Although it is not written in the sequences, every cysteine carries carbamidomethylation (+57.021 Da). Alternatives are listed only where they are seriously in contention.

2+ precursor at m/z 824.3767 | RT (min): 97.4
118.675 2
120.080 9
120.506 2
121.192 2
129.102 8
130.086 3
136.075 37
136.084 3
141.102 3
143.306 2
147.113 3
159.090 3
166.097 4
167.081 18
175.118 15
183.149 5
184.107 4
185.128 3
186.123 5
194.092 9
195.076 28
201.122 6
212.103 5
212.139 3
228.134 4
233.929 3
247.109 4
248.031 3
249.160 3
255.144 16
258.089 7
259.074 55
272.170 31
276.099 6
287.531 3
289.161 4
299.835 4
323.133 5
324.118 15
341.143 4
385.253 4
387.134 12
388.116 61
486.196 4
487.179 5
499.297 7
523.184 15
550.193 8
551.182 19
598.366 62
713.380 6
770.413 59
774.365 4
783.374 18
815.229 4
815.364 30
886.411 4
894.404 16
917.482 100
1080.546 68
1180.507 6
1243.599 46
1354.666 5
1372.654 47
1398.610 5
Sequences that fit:
#1 QM(+15.99)EYYFGDVNLPR: 99%
Molecular formula: C74H106N18O23S | Precursor mass error: -0.6 ppm | Share of listed intensity explained: 74% | Backbone bonds with an ion: 10 of 12 | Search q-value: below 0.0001 | Protein match: LA (MEDL_61676, A0A8S3V785) | Position in protein: 60-72 | Protein's organism: Mytilus edulis | Precursor neutral mass: 1646.739 Da
Ions assigned:
917.482  y8
1080.546  y9
598.366  y5
388.116  b3-NH3
770.413  y7
259.074  b2-NH3
1372.654  y11
1243.599  y10
136.075  Y immonium
272.170  y2
815.364  p-H2O++
551.182  b4-NH3
255.144  y2-NH3
175.118  y1
387.134  b3-H2O
120.080  F immonium
550.193  b4-H2O
499.297  y4
258.089  b2-H2O
276.099  b2
212.103  b2-CH4SO
385.253  y3
341.143  b3-CH4SO
228.134  internal NL

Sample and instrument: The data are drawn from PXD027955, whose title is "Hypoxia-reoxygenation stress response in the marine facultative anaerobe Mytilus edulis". Origin (species): Mytilus edulis. The sample: material: digestive gland mitochondria; extract: phosphoprotein enrichment; treatment: normoxic control. Digestion: trypsin. Note that the instrument was Q Exactive.